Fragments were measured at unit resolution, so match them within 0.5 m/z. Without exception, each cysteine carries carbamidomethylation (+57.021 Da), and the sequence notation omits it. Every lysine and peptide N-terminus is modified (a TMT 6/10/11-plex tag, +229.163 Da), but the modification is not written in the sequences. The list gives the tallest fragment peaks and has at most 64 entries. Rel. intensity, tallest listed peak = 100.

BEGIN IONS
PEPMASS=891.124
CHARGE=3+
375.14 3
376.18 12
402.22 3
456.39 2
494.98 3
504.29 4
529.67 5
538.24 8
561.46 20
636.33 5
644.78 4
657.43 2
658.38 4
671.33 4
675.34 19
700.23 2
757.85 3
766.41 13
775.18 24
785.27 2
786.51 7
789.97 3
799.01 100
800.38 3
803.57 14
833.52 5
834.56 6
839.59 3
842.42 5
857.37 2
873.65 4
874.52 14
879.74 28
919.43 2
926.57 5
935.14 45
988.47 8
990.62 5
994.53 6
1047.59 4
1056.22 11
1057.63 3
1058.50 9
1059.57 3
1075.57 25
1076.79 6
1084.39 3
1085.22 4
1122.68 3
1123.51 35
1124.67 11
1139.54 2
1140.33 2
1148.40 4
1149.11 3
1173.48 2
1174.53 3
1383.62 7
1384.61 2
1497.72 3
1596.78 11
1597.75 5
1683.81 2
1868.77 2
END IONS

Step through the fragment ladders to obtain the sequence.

Taking the precursor at m/z 891.124 with its charge of 3+, we get a neutral mass of 2670.350 Da.

y ladder from the C-terminus, baseline water + proton = 19.018:
y1 376.18: +357.16 = K(+229.16)
y2 504.29: +128.11 = Q
y3 561.46: +57.17 = G
y4 675.34: +113.88 = N
y5 803.57: +128.23 = Q
y6 874.52: +70.95 = A
y7 988.47: +113.95 = N
y8 1075.57: +87.10 = S
y9 1174.53: +98.96 = V
What is left from the last y ion to MH+: 1496.83 = unidentified residues

For the b series, read from the N-terminus and start from a proton (1.007):
b2 456.39: +455.38 = a mass that would fit E + P, or L/I + L/I, after taking off the terminal +229.16
b4 671.33: +214.94 = a mass that would fit N + T, or Q + S
b5 834.56: +163.23 = Y
b6 994.53: +159.97 = C(+57.02)
b7 1123.51: +128.98 = E
b9 1383.62: +260.11 = a mass that would fit E + M, or F + L/I, or L/I + M(+15.99), or P + Y
b10 1497.72: +114.10 = N
b11 1596.78: +99.06 = V
b12 1683.81: +87.03 = S
b14 1868.77: +184.96 = a mass that would fit A + N, or G + Q

Reading, N- to C-terminus: (455.38 Da)(214.94 Da)YCE(260.11 Da)NVSNAQNGQK (unresolved stretches are given as masses).

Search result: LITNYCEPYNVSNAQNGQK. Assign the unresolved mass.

Gap 455.38 -> (tmt)-LI (455.331)
Gap 214.94 -> TN (215.091)
Gap 260.11 -> PY (260.116)
Whole peptide: calculated 2670.348 Da, measured 2670.350.

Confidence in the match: secure, 99%
Peak identities: 376.18: y1, 402.22: y5++, 456.39: b2, 494.98: y7++, 504.29: y2, 538.24: y8++, 561.46: y3, 644.78: y10++, 657.43: y4-H2O, 658.38: y4-NH3, 671.33: b4, 675.34: y4, 775.18: y12++, 786.51: y5-NH3, 789.97: b11-H2O++, 799.01: b11++, 803.57: y5, 833.52: b12-H2O++, 834.56: b5, 839.59: y13++, 842.42: b12++, 857.37: y6-NH3, 874.52: y6, 935.14: b14++, 988.47: y7, 994.53: b6, 1056.22: b16++, 1057.63: y8-H2O, 1075.57: y8, 1123.51: b7, 1124.67: b7 M+1, 1139.54: b18-H2O++, 1174.53: y9, 1383.62: b9, 1384.61: b9 M+1, 1497.72: b10, 1596.78: b11, 1597.75: b11 M+1, 1683.81: b12, 1868.77: b14